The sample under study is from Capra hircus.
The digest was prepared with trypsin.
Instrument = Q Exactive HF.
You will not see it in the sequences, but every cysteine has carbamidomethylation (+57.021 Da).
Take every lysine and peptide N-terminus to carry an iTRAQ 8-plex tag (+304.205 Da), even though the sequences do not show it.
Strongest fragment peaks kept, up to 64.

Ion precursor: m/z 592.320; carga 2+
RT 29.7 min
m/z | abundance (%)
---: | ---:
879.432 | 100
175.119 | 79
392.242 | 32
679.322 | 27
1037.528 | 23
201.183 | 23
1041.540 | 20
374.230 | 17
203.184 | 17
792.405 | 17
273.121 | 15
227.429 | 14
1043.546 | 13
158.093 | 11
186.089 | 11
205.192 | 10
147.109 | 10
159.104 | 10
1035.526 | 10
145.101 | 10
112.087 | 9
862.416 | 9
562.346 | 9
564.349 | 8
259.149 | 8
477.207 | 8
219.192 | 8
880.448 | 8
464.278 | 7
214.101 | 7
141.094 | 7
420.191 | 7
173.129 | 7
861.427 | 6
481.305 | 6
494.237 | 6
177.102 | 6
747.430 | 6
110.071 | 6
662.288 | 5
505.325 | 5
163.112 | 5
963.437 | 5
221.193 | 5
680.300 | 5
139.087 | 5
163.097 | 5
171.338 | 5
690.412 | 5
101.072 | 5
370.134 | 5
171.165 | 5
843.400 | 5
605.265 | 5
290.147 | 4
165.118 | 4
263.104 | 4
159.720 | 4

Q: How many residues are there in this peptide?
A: It contains 8 residues.

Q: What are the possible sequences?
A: SIGQGFDR [high]

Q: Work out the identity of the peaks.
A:
y1 175.119
b1 392.242
y6 679.322
y7 792.405
y2-NH3 273.121
y1-NH3 158.093
imm(R-NH3) 112.087
b3 562.346
y4-NH3 477.207
y3-NH3 420.191
y4 494.237
b5 747.430
y6-NH3 662.288
b2 505.325
b4 690.412
imm(Q) 101.072
y5-NH3 605.265
y2 290.147

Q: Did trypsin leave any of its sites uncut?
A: No.

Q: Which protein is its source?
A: Alpha-2-macroglobulin RAP C-terminal domain-containing protein (A0A8C2RA00), residues 271 to 278; number of other genes with the same peptide: 2.

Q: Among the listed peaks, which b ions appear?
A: b1, b2, b3, b4 and b5.

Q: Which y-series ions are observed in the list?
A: y1, y2, y4, y6 and y7.